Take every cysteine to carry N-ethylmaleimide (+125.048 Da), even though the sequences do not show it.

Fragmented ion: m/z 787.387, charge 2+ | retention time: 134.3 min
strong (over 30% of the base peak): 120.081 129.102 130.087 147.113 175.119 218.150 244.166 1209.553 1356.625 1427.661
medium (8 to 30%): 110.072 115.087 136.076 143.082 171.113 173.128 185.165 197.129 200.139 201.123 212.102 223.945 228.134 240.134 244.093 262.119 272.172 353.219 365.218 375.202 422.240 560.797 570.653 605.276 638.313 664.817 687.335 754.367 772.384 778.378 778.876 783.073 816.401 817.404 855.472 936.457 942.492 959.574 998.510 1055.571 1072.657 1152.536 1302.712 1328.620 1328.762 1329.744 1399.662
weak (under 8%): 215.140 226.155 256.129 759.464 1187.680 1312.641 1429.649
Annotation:
y1: 147.11
y2: 218.15
y3: 365.22
y4: 422.24
y6: 638.31
b2: 262.12
b3: 375.20
b7: 936.46
b9: 1152.54
b10: 1209.55
b10++: 605.28
b11: 1356.63
b12: 1427.66
y1-H2O: 129.10
y1-NH3: 130.09
y2-H2O: 200.14
y2-NH3: 201.12
a11: 1328.62
a12: 1399.66
prec-H2O++: 778.38
prec-NH3++: 778.88
internal-NL: 228.13
imm. F: 120.08
ID: FNLFREESEGFAK
Confidence in the match: 99%
Other possibilities: nothing close
Modified residues: none
Monoisotopic mass: 1572.7573 Da
Intensity explained: 56%
Backbone bonds with an ion: 7 of 12
Taxon: Drosophila melanogaster
Precursor neutral mass: 1572.759 Da
Order not shown by the fragments: F1-N2, F4-E7, S8-E9

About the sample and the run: Biological source: Drosophila melanogaster. The sample: strain: S2R+; material: cells; genotype: control knockdown (lacZ dsRNA). Protease: trypsin. Instrument: Q Exactive Plus (fragmentation by HCD).